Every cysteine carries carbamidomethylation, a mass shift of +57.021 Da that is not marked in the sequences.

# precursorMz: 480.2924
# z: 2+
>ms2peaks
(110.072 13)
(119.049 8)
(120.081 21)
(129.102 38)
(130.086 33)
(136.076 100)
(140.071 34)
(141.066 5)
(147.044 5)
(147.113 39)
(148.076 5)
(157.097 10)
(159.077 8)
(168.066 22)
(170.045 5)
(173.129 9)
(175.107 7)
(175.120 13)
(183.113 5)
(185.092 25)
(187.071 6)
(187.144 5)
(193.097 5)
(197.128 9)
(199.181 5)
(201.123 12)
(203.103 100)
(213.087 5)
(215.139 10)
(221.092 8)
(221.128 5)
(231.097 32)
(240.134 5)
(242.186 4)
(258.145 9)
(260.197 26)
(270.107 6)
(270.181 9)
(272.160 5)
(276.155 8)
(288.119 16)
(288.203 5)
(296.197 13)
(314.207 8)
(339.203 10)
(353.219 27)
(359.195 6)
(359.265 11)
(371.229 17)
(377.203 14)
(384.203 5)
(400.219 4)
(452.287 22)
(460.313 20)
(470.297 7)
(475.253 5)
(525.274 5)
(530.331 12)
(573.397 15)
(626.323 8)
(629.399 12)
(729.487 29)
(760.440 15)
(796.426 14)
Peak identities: {"y1 +K": 147.113, "y2 +L": 260.197, "y3 +V": 359.265, "y4 +T": 460.313, "y5 +I": 573.397, "y7 +GV": 729.487, "b2 +TE": 231.097, "b3 +G": 288.119, "y1-H2O": 129.102, "y1-NH3": 130.086, "y2-H2O": 242.186, "b2-H2O": 213.087, "b3-H2O": 270.107, "a2": 203.103, "internal GVI": 270.181, "internal VIT-H2O": 296.197, "internal VIT": 314.207, "internal GVIT": 371.229}
Candidate sequences:
1. TEGVITVLK (confidence 0.99)
Theoretical neutral mass: 958.5699 Da | Precursor neutral mass: 958.570 Da | Order not fixed by the main ion series: T1-E2

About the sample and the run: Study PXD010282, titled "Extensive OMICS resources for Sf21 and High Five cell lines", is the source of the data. Species in the dataset: Spodoptera frugiperda and Trichoplusia ni. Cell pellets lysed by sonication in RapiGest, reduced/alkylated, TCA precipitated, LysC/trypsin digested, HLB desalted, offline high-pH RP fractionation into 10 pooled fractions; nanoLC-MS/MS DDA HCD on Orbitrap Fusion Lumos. Sample details: strain: Sf21; material: cells; extract: tryptic peptides, high pH reversed-phase prefractionated; method: MaxQuant Andromeda peak list, HCD FTMS. Digestion of the proteins employed trypsin. Processing: isotope clusters collapsed and converted to charge 1; other peaks left as measured.